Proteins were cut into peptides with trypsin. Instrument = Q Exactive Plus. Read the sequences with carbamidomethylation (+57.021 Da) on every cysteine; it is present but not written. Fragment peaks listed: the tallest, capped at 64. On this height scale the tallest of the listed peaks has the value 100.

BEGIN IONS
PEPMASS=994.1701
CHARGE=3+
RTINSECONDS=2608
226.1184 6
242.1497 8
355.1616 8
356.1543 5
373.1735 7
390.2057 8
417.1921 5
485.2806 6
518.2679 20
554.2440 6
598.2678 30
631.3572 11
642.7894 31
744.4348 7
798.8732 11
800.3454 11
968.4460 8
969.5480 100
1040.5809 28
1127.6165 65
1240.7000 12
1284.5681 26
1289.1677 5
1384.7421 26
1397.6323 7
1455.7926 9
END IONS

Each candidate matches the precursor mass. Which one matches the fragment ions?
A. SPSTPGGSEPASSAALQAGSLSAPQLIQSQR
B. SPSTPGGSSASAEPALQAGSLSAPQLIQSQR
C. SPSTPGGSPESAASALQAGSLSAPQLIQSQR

A: SPSTPGGSEPASSAALQAGSLSAPQLIQSQR. b and y ions that find a matching peak: 16 for A, 14 for B and 14 for C.

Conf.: 99%
Fragment matches: y3 at 390.21; y4 at 518.27; y5 at 631.36; y6 at 744.43; y8 at 969.55; y8++ at 485.28; y9 at 1040.58; y10 at 1127.62; y11 at 1240.70; y13 at 1384.74; y14 at 1455.79; b4 at 373.17; b9 at 800.35; b11 at 968.45; b15 at 1284.57; b16 at 1397.63; b4-H2O at 355.16; PQ internal at 226.12; LQ internal at 242.15